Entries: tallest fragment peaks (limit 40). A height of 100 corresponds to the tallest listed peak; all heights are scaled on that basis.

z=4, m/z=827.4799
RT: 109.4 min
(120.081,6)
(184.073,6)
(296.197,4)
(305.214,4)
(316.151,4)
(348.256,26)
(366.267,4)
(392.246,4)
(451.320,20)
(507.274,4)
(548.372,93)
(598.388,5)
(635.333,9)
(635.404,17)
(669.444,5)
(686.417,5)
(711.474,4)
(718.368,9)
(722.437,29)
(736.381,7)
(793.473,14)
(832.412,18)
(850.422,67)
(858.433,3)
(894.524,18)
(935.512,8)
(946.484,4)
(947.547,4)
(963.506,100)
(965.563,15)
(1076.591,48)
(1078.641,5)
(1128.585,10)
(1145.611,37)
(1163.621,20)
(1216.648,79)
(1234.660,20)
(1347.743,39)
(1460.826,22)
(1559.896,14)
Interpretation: (tmtpro)-SDQTNILSALLVLLQDSLLATASSPK(tmtpro), probability 99%
Modified residues: a TMTpro tag on the N-terminus and a TMTpro tag on K26 | Formula: C134[13C]14H254N32[15N]4O47 | Explained intensity: 90% | Bonds covered: 20 of 25 | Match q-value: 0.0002 | Source protein: Cytoskeleton-associated protein 5 (Ckap5, A0A8I6ALB1) | Position in protein: 1687-1712 | Neutral mass: 3305.890 Da
Fragment matches:
intact tag 305.214
int DSL 316.151
b1 392.246
y1 451.320
b2 507.274
y2 548.372
b3 635.333
y3 635.404
b4-H2O 718.368
y4 722.437
b4 736.381
y5 793.473
b5-H2O 832.412
b5 850.422
y6 894.524
a6 935.512
b6-NH3 946.484
y7-H2O 947.547
b6 963.506
y7 965.563
b7 1076.591
y8 1078.641
b8-H2O 1145.611
b8 1163.621
b9-H2O 1216.648
b9 1234.660
b10 1347.743
b11 1460.826
b12 1559.896

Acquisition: Material from Rattus norvegicus was analysed. Conditions of this sample: material: hippocampus; time: aged (70 weeks old at start); tmt mix: ethanol gavage and water gavage rats; fraction: 11. Protease for the digest: trypsin. Mass spectrometer: Q Exactive HF.